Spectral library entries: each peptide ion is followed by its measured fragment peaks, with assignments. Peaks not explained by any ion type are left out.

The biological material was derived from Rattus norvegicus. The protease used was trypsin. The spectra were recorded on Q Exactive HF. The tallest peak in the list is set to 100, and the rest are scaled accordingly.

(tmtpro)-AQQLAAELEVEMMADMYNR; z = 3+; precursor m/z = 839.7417
115.0865 3 int. AA-CO
136.0757 7 imm(Y)
143.0816 4 int. AA
175.1189 11 y1
201.0870 12 int. AE
201.1233 4 int. EV-CO
215.1390 5 int. EL-CO
229.1183 6 int. EV
243.1340 11 int. EL
272.1242 5 int. AAE
272.1358 4 y2-NH3
289.1621 6 y2
305.2146 4 intact tag
318.1121 4 int. MAD
348.2569 6 a1
372.1786 4 int. ELE
376.2516 8 b1
452.2252 8 y3
504.3105 12 b2
583.2658 32 y4
632.3689 71 b3
698.2930 20 y5
717.4577 3 a4
745.4528 78 b4
769.3299 29 y6
816.4899 100 b5
887.5272 60 b6
900.3698 32 y7
988.5705 4 a7
1016.5699 72 b7
1031.4113 33 y8
1129.6539 19 b8
1142.4403 7 y9-H2O
1160.4532 38 y9
1258.6984 14 b9
1259.5217 29 y10
1370.5505 5 y11-H2O
1388.5653 21 y11
1501.6501 8 y12
1630.6923 4 y13
Assignment confidence: 0.99

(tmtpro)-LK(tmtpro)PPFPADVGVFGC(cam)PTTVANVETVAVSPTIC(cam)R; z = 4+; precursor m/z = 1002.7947
120.0806 7 imm(F)
171.1125 3 int. VA
173.1281 2 int. TV-CO
175.1186 4 y1
181.0968 4 int. PT-H2O
186.0870 3 int. AN
186.1233 3 int. NV-CO
199.1073 3 int. PT
201.1230 2 int. TV
214.1183 2 int. NV
285.1553 3 int. VAN
335.1494 3 y2
365.1272 3 int. FGC(cam)
418.2981 5 b1
584.3043 3 int. PTTVAN
629.3070 3 y5-NH3
646.3337 23 y5
716.3392 3 y6-NH3
733.3658 48 y6
832.4340 28 y7
850.6000 32 b2
903.4705 45 y8
1103.5874 18 y10
1163.7794 5 a5
1191.7738 40 b5
1214.6165 3 y11-H2O
1232.6295 28 y11
1331.6980 5 y12
1359.8638 10 b7
1445.7406 8 y13
1474.8909 39 b8
1516.7765 7 y14
1545.9622 2 a9
1573.9592 34 b9
1630.9806 73 b10
1702.0540 10 a11
1712.0385 2 b11-H2O
1730.0481 100 b11
1849.1227 3 a12
1877.1169 43 b12
1934.1394 34 b13
2066.1733 30 a14
2076.1497 3 b14-H2O
2094.1680 79 b14
2274.2578 3 b16-H2O
2292.2698 6 b16
2375.3081 24 b17-H2O
2393.3193 3 b17
2474.3748 10 b18-H2O
2563.4236 3 b19
2776.5330 20 b21
Assignment confidence: 0.99

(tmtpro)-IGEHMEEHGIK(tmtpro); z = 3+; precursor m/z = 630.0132
110.0712 82 imm(H)
195.0876 7 int. HG
267.1087 5 int. EH
305.2144 11 intact tag
324.1303 7 int. GEH
390.3034 4 a1
418.2985 14 b1
451.3199 50 y1
475.3202 6 b2
527.1923 5 int. EHME
564.4041 23 y2
576.3672 6 a3
604.3627 56 b3
621.4254 90 y3
713.4271 22 a4
741.4212 100 b4
758.4844 65 y4
844.4669 5 a5
869.5160 8 y5-H2O
872.4619 30 b5
887.5267 15 y5
973.5099 11 a6
1001.5043 68 b6
1016.5697 16 y6
1102.5520 18 a7
1130.5475 73 b7
1147.6101 16 y7
1239.6108 20 a8
1267.6050 19 b8
1284.6704 13 y8
1324.6276 38 b9
1409.7159 8 a10
1437.7100 10 b10
1470.7329 14 y10
1888.0236 70 precursor
Assignment confidence: 0.99

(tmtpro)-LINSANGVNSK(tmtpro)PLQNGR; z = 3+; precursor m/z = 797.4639
175.1188 19 y1
232.1401 8 y2
305.2145 32 intact tag
346.1828 12 y3
390.3037 12 a1
418.2982 46 b1
474.2419 10 y4
531.3825 27 b2
645.4255 17 b3
667.3519 10 y6-NH3
684.3781 100 y6
732.4572 16 b4
803.4944 14 b5
917.5376 12 b6
974.5574 35 b7
1073.6285 9 b8
1203.7113 14 y8
1317.7545 47 y9
1473.8448 29 y11
1587.8899 26 y12
1658.9261 13 y13
1707.0004 40 b11
1745.9590 24 y14
1842.9764 10 y15-NH3
1860.0005 42 y15
1955.0604 14 y16-H2O
1973.0850 37 y16
Assignment confidence: 0.99